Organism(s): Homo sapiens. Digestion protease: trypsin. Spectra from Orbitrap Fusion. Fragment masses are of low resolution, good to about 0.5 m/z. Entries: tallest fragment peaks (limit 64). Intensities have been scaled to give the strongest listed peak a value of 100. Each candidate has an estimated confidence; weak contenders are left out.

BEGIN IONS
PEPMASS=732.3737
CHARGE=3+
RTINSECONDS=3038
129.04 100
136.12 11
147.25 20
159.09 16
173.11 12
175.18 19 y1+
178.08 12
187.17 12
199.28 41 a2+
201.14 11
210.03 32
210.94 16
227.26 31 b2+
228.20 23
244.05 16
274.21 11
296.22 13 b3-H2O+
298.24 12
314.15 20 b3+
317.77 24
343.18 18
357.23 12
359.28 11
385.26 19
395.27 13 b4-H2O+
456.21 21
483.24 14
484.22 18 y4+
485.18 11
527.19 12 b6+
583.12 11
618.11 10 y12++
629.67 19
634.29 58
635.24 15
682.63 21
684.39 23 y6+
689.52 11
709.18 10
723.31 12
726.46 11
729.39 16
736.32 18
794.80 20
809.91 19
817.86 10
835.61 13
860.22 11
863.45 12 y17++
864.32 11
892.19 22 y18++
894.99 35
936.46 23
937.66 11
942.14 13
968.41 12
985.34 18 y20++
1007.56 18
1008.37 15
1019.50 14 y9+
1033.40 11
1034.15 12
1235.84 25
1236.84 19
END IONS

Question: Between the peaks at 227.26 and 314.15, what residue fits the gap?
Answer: Observed 86.89, residue mass 87.03, matched to serine (S).

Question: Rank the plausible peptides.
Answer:
  LLSVGGEAFSGGTSTFTVTAHR (confidence 0.99)

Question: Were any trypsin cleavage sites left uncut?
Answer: No.